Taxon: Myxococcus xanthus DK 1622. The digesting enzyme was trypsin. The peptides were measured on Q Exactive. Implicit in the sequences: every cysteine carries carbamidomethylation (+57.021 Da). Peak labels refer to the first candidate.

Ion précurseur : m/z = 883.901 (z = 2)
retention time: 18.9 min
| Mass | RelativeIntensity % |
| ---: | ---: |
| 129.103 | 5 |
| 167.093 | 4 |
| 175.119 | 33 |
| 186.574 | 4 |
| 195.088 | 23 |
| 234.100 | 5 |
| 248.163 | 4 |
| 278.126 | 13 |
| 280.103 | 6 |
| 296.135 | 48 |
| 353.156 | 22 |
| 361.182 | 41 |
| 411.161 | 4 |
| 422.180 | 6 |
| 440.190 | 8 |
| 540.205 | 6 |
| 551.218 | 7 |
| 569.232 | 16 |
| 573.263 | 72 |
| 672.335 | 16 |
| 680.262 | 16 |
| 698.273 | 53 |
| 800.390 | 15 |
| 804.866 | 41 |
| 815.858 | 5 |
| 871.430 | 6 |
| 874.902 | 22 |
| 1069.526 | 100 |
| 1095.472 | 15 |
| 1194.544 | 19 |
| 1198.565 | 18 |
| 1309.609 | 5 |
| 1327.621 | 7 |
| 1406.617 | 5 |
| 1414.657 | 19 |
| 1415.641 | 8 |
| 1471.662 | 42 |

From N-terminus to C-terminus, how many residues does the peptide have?
It contains 17 residues.

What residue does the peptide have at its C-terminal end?
Arginine, written R.

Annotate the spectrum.
175.119: y1, 361.182: y3, 573.263: y5, 672.335: y6, 800.390: y7, 871.430: y8, 1069.526: y10, 1198.565: y11, 1327.621: y12, 1414.657: y13, 1471.662: y14, 804.866: y15^2, 296.135: b3, 353.156: b4, 440.190: b5, 569.232: b6, 698.273: b7, 1095.472: b11, 1194.544: b12, 1406.617: b14, 1309.609: y12-18, 278.126: b3-18, 422.180: b5-18, 551.218: b6-18, 680.262: b7-18, 874.902: p-18^2, 167.093: int GH-28, 195.088: int GH, 411.161: int HGSE

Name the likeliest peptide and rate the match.
1. TGHGSEEPTAQVPDADR 99%

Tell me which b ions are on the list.
b3, b4, b5, b6, b7, b11, b12 and b14.